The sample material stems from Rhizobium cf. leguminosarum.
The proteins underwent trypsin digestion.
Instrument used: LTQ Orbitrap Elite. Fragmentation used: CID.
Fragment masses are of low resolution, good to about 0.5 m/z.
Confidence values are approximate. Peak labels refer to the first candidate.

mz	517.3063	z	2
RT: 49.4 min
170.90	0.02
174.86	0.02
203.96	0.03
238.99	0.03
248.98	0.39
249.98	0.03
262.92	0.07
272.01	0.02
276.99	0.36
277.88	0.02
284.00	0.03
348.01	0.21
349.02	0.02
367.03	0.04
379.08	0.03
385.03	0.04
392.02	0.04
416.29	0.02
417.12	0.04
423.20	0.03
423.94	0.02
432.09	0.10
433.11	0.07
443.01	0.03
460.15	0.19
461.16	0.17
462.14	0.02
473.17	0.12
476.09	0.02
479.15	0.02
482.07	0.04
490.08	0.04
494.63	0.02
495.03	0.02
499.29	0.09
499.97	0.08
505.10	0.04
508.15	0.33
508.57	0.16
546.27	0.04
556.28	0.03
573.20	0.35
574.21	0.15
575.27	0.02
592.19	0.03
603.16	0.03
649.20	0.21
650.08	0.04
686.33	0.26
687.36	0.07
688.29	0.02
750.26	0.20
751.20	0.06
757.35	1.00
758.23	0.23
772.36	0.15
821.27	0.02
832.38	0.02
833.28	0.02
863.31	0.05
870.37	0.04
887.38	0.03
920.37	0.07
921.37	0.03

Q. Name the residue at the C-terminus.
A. Lysine, symbol K.

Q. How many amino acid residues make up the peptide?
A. Peptide length = 9 residues.

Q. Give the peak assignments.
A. 460.15 y4; 573.20 y5 +L; 686.33 y6 +L; 757.35 y7 +A; 379.08 y7(2+); 276.99 b2 +YL; 348.01 b3 +A; 887.38 b8; 248.98 a2; 546.27 a5; 508.15 p-H2O(2+); 687.36 y6+i; 758.23 y7+i

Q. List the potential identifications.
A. YLALLNQAK (confident, 99%)